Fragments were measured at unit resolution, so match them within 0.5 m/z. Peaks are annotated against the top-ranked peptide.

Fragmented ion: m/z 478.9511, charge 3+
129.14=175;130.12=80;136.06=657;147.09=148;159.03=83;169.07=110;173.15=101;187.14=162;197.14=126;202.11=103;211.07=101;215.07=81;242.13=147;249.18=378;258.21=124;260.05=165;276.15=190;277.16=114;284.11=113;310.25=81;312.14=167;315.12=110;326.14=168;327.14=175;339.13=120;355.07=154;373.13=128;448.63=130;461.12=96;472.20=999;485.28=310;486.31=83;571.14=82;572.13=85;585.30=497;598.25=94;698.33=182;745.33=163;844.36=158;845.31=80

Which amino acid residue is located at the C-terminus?
That is lysine (K).

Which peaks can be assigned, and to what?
{"y(1)": 147.09, "y(4)": 485.28, "y(5)": 598.25, "y(6)": 745.33, "y(7)": 844.36, "y(2)-NH3": 258.21, "b(4)-NH3": 461.12, "a(2) or y(6)^3": 249.18, "b(3)-H2O or y(6)^2": 373.13, "Y immonium": 136.06, "y(4) isotope": 486.31, "y(7) isotope": 845.31}

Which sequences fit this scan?
YLNSLVM(ox)IPLKK (near certain)